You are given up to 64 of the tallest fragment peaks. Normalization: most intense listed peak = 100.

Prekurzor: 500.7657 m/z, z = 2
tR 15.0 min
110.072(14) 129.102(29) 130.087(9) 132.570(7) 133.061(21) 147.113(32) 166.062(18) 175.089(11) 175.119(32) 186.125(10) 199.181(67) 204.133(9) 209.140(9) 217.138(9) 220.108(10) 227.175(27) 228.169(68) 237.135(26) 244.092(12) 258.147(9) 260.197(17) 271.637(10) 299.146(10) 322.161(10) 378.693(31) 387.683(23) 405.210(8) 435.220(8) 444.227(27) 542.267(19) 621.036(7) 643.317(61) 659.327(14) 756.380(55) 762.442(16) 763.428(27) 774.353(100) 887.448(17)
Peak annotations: {"imm H": 110.072, "y1": 175.119, "a2": 199.181, "b2": 227.175, "y4^2": 271.637, "y5^2": 322.161, "y6^2": 387.683, "y3": 405.210, "y7-H2O^2": 435.220, "y7^2": 444.227, "y4": 542.267, "y5": 643.317, "y6": 774.353, "y7": 887.448}
Proposed peptides: {"LLMTHTER": "99%"}
Modified residues: none | Molecular formula: C42H73N13O13S | Calculated mass: 999.5172 Da | Matched intensity: 48% | Bond coverage: 6 of 7 | Source protein: Cell surface A33 antigen (GPA33, F7DTU0) | Measured neutral mass: 999.517 Da

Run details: The sample is from Equus caballus. Ejaculates separated into seminal plasma and sperm pellet; proteins digested and analysed by Vanquish nanoLC with Orbitrap Exploris 240 in DDA mode; Sequest HT search against horse UniProt proteome, 1% FDR. Sample conditions: material: spermatozoa (semen pellet). Proteolysis: trypsin. Fragmented by HCD.